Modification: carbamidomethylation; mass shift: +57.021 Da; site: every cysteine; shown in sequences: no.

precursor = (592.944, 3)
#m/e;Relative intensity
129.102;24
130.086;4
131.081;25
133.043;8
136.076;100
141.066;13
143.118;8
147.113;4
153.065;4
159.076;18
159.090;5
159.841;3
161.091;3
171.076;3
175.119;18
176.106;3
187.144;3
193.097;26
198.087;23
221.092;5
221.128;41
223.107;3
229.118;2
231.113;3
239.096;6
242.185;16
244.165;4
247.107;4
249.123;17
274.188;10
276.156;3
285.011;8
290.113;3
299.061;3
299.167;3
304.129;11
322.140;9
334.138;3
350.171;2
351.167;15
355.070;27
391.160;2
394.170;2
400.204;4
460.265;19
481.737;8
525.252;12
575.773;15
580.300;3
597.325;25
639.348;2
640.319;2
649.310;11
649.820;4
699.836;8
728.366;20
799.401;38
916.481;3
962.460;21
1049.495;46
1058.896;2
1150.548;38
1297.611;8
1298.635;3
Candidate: ASGYTFTSYAMHWVR
ID confidence: 98%
PTMs: none; Elemental formula: C82H113N21O22S; Calculated monoisotopic mass: 1775.8090 Da; Intensity explained: 77%; Species: Homo sapiens; Order not shown by the fragments: A1-S2, G3-Y4
Peak annotations: 175.119: y1 +R, 274.188: y2 +V, 460.265: y3 +W, 597.325: y4 +H, 299.167: y4^2+, 728.366: y5 +M, 799.401: y6 +A, 400.204: y6^2+, 962.460: y7 +Y, 481.737: y7^2+, 1049.495: y8 +S, 525.252: y8^2+, 1150.548: y9 +T, 575.773: y9^2+, 1297.611: y10 +F, 649.310: y10^2+, 699.836: y11^2+ +T, 159.076: b2 +AS, 580.300: y4-NH3, 141.066: b2-H2O, 198.087: b3-H2O, 131.081: a2, 193.097: int(GY-CO), 221.092: int(GY), 221.128: int(TF-CO), 231.113: int(TF-H2O), 249.123: int(TF), 304.129: int(GYT-H2O), 322.140: int(GYT), 350.171: int(TFT), 136.076: Imm-Y, 159.090: Imm-W

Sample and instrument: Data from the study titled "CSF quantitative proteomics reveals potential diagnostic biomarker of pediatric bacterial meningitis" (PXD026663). In terms of species, the sample is from Homo sapiens. Conditions of this sample: material: cerebrospinal fluid. Protease used: trypsin. Tandem mass spectra were obtained on Q Exactive. Where isotope peaks gave a fragment's charge, it was converted to its singly charged m/z.